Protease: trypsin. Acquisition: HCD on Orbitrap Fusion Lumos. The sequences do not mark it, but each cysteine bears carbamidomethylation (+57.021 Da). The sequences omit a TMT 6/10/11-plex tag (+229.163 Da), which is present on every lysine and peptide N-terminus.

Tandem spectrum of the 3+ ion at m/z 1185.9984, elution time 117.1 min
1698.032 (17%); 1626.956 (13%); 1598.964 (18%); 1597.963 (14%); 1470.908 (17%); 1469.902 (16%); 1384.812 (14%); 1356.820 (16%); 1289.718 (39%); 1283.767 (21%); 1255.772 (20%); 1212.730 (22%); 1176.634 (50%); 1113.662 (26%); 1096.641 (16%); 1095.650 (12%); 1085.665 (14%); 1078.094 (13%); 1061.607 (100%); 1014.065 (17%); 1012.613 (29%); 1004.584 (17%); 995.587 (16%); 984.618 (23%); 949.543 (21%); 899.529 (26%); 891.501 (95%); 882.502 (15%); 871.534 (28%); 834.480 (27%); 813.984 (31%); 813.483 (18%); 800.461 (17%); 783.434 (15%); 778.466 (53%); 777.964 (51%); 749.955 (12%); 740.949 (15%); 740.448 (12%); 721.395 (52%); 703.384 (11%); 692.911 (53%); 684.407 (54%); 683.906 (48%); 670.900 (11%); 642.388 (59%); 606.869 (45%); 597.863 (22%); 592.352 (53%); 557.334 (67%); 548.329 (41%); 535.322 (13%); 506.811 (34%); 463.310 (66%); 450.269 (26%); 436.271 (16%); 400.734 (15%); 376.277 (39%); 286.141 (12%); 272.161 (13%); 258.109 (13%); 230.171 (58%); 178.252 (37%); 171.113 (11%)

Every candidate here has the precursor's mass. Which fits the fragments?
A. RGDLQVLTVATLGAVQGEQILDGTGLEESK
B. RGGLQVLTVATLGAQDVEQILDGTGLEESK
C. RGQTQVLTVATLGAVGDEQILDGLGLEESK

Pick C, RGQTQVLTVATLGAVGDEQILDGLGLEESK. b and y ions that find a matching peak: 6 for A, 6 for B and 26 for C.

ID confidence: 99%
Ions assigned: 171.113 = int. VA; 230.171 = whole tag; 258.109 = int. EQ; 272.161 = int. TVA; 286.141 = int. LDG; 376.277 = y1; 400.734 = b5²⁺; 450.269 = b6²⁺; 463.310 = y2; 506.811 = b7²⁺; 548.329 = b8-H2O²⁺; 557.334 = b8²⁺; 592.352 = y3; 597.863 = b9-H2O²⁺; 606.869 = b9²⁺; 642.388 = b10²⁺; 683.906 = b11-H2O²⁺; 684.407 = b11-H2O²⁺+i; 692.911 = b11²⁺; 703.384 = y4-H2O; 721.395 = y4; 740.448 = b12-H2O²⁺; 740.949 = b12-H2O²⁺+i; 777.964 = b13²⁺; 778.466 = b13²⁺+i; 783.434 = b5-NH3; 800.461 = b5; 813.483 = b14²⁺; 813.984 = b14²⁺+i; 834.480 = y5; 871.534 = a6; 882.502 = b6-NH3; 891.501 = y6; 899.529 = b6; 984.618 = a7; 995.587 = b7-NH3; 1004.584 = y7; 1012.613 = b7; 1061.607 = y8; 1085.665 = a8; 1095.650 = b8-H2O; 1096.641 = b8-NH3; 1113.662 = b8; 1176.634 = y9; 1212.730 = b9; 1255.772 = a10; 1283.767 = b10; 1289.718 = y10; 1356.820 = a11; 1384.812 = b11